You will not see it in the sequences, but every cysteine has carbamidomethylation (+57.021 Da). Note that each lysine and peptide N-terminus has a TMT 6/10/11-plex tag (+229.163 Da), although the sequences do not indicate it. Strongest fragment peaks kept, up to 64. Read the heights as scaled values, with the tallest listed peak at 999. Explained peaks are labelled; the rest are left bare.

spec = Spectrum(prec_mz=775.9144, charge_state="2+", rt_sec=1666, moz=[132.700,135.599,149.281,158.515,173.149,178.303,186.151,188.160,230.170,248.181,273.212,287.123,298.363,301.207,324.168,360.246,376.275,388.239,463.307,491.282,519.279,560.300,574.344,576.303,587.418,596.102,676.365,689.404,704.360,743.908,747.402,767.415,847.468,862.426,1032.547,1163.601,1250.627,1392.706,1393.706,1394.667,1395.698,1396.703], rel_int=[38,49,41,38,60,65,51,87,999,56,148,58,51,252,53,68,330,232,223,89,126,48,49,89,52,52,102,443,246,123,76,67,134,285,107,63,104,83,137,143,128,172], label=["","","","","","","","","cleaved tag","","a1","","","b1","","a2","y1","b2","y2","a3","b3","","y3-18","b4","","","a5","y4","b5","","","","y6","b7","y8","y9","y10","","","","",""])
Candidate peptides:
1. ASMGQASPESK 0.99
Elemental formula: C59[13C]8H113N15[15N]2O22S
Precursor error: -2.2 ppm
Share of listed intensity explained: 70%
Backbone bonds with an ion: 8 of 10
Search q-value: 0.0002
Protein: Plexin domain-containing protein 2 (Plxdc2, Q9DC11)
Position in protein: 80-90
Order taken from the database: A6-S7, P8-E9

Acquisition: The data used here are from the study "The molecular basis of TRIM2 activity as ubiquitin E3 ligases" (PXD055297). The study covers Homo sapiens and Mus musculus. Conditions of this sample: method: TMT isobaric labelling, high pH reversed-phase fractionation, nanoLC-MS/MS DDA; fraction: fraction 10. Digest: trypsin. The technique used to fragment the peptides was HCD.